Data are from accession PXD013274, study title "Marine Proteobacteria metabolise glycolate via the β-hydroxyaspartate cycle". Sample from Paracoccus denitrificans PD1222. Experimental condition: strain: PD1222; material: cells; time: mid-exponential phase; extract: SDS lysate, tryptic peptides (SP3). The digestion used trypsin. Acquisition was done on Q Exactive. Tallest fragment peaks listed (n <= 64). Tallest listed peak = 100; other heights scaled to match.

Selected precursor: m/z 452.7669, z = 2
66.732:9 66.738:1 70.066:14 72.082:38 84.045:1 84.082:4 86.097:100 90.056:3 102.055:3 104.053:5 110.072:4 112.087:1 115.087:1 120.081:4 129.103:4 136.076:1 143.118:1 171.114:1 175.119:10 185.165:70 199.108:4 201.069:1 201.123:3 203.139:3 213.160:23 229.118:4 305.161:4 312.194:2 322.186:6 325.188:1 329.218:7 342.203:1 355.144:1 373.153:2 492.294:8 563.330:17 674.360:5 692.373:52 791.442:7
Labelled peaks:
imm V 72.082
imm E-H2O 84.045
imm L/I 86.097
imm E 102.055
imm R-NH3 112.087
imm F 120.081
int(GL-CO) 143.118
int(GL) 171.114
y1 175.119
a2 185.165
int(VE-CO) 201.123
b2 213.160
int(VE) 229.118
y2-NH3 305.161
y2 322.186
b3 342.203
y4 492.294
y5 563.330
y6-H2O 674.360
y6 692.373
y7 791.442
ID: LVEAGLFR (99%)
PTMs: none | Precursor mass error: +1.6 ppm | Cleavages seen: 6 of 7 | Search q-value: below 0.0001 | From protein: Luciferase-like domain-containing protein (Pden_3526, A1B7V2) | Protein positions: 412-419 | Taxon: Paracoccus denitrificans | Measured neutral mass: 903.519 Da | Stretches of unproven order: G5-L6